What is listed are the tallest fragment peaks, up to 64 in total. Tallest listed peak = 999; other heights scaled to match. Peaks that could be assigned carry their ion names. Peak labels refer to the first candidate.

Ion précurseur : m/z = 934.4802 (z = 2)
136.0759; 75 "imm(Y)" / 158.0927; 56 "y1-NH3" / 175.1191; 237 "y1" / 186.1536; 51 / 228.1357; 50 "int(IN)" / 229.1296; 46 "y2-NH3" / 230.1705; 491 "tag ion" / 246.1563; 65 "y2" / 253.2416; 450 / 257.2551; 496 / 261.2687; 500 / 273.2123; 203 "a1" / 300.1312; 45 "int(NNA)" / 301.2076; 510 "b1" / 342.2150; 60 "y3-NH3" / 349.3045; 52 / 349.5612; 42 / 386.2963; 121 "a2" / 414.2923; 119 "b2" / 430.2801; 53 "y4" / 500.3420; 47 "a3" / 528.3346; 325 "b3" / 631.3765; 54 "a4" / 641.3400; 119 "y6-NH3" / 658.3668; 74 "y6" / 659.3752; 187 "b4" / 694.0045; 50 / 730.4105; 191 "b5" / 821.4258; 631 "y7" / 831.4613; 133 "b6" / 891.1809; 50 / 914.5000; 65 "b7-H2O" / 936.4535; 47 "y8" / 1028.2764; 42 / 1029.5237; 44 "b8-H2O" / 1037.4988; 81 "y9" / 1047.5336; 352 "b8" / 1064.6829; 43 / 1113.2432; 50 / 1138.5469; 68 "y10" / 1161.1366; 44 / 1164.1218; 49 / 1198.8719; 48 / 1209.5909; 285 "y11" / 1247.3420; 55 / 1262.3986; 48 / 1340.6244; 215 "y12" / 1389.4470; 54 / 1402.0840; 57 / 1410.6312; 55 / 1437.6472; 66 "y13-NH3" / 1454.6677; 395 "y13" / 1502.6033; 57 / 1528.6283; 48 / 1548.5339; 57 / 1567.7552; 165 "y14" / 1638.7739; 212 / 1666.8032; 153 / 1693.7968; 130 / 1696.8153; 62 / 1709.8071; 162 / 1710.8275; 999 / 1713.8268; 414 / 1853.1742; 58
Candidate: (tmt)-AINMATTDYNNALAR
Chance of being right: 0.99
Modifications: a TMT 6/10/11-plex tag on the N-terminus
Formula: C76[13C]4H131N22[15N]O26S
Error: -0.1 ppm
Explained intensity: 55%
Cleavages seen: 12 of 14
From protein: RIB43A-like with coiled-coils protein 2 (MGAL_10B031858, A0A8B6FBZ7)
Position in protein: 209-223
Protein's organism: Mytilus galloprovincialis
Measured neutral mass: 1866.946 Da

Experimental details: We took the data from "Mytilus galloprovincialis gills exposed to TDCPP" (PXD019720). Organism of origin: Mytilus galloprovincialis. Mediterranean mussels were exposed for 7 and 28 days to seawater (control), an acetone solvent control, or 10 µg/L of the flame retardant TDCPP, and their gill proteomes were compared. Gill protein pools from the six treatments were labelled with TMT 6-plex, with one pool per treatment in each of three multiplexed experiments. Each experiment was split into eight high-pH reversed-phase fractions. Sample details: run type: fraction series; material: gills; mixed conditions: control, solvent control (acetone) and TDCPP 10 µg/L at 7 and 28 days; extract: high pH reversed-phase peptide fraction; fraction: fraction 5. The enzyme used for digestion was trypsin. Instrument used: LTQ Orbitrap Elite.